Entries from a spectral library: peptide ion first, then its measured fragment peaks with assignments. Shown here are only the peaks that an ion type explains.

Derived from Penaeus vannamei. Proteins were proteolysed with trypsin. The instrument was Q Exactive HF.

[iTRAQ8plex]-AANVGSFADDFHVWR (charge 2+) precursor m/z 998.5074
744.392 ... 1.000 (y5)
561.321 ... 0.870 (b3)
175.119 ... 0.732 (y1)
110.071 ... 0.698 (immonium H)
859.422 ... 0.567 (y6)
447.279 ... 0.531 (b2)
1336.604 ... 0.360 (y11)
159.091 ... 0.287 (immonium W)
660.394 ... 0.285 (b4)
990.476 ... 0.269 (precursor-NH3²⁺ 13C)
361.197 ... 0.223 (y2)
1620.740 ... 0.220 (y14)
1549.727 ... 0.192 (y13)
632.404 ... 0.189 (a4)
717.428 ... 0.178 (b5)
1252.602 ... 0.167 (b10)
460.267 ... 0.138 (y3)
419.287 ... 0.135 (a2)
989.981 ... 0.125 (precursor-NH3²⁺)
1045.488 ... 0.118 (y8)
1399.664 ... 0.115 (b11)
384.201 ... 0.111 (int FHV)
597.326 ... 0.108 (y4)
1435.663 ... 0.091 (y12)
989.493 ... 0.087 (precursor-H2O²⁺)
158.093 ... 0.085 (y1-NH3)
1192.565 ... 0.076 (y9)
1603.722 ... 0.071 (y14-NH3)
Chance of being right: 99%